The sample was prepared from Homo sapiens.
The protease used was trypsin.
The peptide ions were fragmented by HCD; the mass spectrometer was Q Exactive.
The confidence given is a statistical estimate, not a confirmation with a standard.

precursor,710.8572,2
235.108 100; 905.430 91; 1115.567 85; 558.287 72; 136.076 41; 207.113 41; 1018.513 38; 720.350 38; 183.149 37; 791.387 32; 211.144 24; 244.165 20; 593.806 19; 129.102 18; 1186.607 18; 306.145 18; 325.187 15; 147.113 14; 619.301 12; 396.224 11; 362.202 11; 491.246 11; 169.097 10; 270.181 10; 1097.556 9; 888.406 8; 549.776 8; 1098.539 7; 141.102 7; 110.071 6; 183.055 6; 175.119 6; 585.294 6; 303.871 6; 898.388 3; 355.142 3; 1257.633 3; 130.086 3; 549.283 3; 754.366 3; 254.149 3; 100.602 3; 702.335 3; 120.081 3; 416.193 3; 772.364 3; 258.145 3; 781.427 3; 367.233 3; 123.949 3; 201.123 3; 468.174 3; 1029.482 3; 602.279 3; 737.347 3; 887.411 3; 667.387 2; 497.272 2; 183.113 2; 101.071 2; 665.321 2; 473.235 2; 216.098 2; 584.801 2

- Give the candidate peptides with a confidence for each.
  YAAPLNATQESQK (99%)

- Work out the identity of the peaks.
  147.113: y1, 362.202: y3, 491.246: y4, 619.301: y5, 720.350: y6, 791.387: y7, 905.430: y8, 1018.513: y9, 1115.567: y10, 558.287: y10++, 1186.607: y11, 593.806: y11++, 1257.633: y12, 235.108: b2, 306.145: b3, 129.102: y1-H2O, 130.086: y1-NH3, 258.145: y2-NH3, 473.235: y4-H2O, 602.279: y5-NH3, 887.411: y8-H2O, 888.406: y8-NH3, 1097.556: y10-H2O, 1098.539: y10-NH3, 549.283: y10-H2O++, 549.776: y10-NH3++, 584.801: y11-H2O++, 585.294: y11-NH3++, 207.113: a2, 141.102: internal-AP-CO, 169.097: internal-AP, 183.149: internal-PL-CO, 211.144: internal-PL, 216.098: internal-SQ, 325.187: internal-PLN, 396.224: internal-APLN, 497.272: internal-PLNAT, 101.071: immonium Q, 136.076: immonium Y

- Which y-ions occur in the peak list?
  y1, y3, y4, y5, y6, y7, y8, y9, y10, y11 and y12.

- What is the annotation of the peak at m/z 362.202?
  The signal at m/z 362.202 is annotated y3: the last 3 residues (SQK), charge 1+.

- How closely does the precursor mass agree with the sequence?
  Calculated m/z 710.8570 implies an error of +0.3 ppm.

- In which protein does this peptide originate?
  Cardiomyopathy-associated protein 5 (CMYA5, Q8N3K9), residues 801 to 813.